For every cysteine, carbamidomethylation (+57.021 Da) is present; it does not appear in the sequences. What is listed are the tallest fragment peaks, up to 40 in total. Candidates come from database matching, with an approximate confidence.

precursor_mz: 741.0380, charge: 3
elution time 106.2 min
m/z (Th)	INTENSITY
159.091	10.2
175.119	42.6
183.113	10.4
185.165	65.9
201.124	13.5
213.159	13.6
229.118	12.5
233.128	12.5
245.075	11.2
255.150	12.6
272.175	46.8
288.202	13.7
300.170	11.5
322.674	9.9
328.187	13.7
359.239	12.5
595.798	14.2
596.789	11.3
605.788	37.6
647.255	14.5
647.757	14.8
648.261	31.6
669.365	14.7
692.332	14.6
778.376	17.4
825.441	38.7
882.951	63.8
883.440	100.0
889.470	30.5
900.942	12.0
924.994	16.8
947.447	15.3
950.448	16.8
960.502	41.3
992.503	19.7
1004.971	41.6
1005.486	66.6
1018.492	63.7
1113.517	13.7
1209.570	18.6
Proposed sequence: VIDEPLGGAHRDPASMAESIR
Match probability: 0.90
Calculated monoisotopic mass: 2220.0957 Da
Mass error: -1.6 ppm
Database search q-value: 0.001
Species: Pseudomonas aeruginosa
Neutral mass: 2220.092 Da
Assigned peaks: y1 175.119, a2 185.165, b2 213.159, y2 288.202, b3 328.187, y17++ 882.951, y18++ 947.447, y19++ 1004.971

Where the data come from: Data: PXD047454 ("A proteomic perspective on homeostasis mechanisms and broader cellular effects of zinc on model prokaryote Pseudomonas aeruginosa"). Taxonomy: Pseudomonas aeruginosa PAO1. Conditions of this sample: material: cells; medium: M9 minimal medium; time: 16 h (mid-log phase). The digestion used trypsin. The instrument used was Q Exactive.